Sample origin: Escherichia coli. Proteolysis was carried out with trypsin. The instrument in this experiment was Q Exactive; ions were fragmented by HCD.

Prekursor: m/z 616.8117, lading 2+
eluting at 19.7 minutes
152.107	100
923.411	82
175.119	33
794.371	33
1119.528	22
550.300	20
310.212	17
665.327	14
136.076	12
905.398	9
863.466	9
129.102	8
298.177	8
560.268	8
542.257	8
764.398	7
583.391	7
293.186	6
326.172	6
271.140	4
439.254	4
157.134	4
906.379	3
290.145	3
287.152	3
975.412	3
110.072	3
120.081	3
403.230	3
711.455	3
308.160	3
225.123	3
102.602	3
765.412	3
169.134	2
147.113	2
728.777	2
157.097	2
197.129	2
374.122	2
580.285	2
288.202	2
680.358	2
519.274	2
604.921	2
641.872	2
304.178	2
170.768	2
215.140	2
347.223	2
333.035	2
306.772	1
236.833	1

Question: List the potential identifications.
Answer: IK[Crotonyl]EEDFIDR (99%)

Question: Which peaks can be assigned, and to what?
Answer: 120.081 immonium F | 175.119 y1 | 290.145 y2 | 293.186 b2-NH3 | 298.177 int. K[Crotonyl]E-CO | 308.160 int. K[Crotonyl]E-H2O | 310.212 b2 | 326.172 int. K[Crotonyl]E | 374.122 int. EED | 403.230 y3 | 439.254 b3 | 550.300 y4 | 560.268 y8(2+) | 665.327 y5 | 794.371 y6 | 905.398 y7-H2O | 906.379 y7-NH3 | 923.411 y7 | 1119.528 y8

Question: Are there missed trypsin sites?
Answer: Zero missed sites.

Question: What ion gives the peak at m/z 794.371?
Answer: m/z 794.371 = y6; the last 6 residues (EDFIDR), charge 1+.

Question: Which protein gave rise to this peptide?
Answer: DNA gyrase subunit A (gyrA, P0AES4), residues 572 to 580.

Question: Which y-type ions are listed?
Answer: y1, y2, y3, y4, y5, y6, y7 and y8.